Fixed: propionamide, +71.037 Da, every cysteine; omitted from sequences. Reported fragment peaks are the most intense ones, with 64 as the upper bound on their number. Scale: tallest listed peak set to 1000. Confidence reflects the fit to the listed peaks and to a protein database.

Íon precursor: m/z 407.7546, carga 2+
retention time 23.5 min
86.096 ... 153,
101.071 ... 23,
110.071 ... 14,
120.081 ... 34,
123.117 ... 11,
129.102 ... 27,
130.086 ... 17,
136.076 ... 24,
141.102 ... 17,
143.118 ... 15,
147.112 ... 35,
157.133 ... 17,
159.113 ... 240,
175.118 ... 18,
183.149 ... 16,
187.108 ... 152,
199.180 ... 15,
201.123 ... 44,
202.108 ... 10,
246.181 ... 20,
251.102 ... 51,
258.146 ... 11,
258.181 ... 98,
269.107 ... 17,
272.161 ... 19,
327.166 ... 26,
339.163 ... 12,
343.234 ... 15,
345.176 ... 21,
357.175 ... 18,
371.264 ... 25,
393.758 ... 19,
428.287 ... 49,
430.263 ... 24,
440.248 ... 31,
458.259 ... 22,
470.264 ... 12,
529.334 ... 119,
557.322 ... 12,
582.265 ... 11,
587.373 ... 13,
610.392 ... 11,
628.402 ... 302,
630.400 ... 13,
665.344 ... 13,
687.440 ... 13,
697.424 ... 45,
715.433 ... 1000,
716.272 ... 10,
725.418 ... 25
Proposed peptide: VQEVLVK
Match probability: 45%
Next best: VGAIVEVK (40%)
Precursor neutral mass: 813.495 Da
Fragment ions, assuming the first:
86.096,imm L/I
101.071,imm Q
129.102,y1-H2O
130.086,y1-NH3
147.112,y1
246.181,y2
339.163,b3-H2O
357.175,b3
587.373,y5
697.424,y6-H2O
715.433,y6

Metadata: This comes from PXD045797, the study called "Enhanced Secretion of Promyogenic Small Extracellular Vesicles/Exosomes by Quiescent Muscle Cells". Sampled organism(s): Mus musculus. Exosome pellets from ultracentrifugation, lysed, 50 µg run on SDS-PAGE, lanes cut into 10 slices, reduced, alkylated, in-gel trypsin digest, C18 tip desalting; nanoLC on PepMap C18 25 cm column, 60 min gradient, Orbitrap Exploris 240. Recorded for this sample: strain: C2C12A2 myoblast subclone; material: small extracellular vesicles (exosomes) from culture supernatant; extract: ultracentrifugation exosome pellet, SDS-PAGE in-gel trypsin digest. Enzyme used for proteolysis: trypsin. Spectra from Orbitrap Exploris 240, fragmentation method HCD.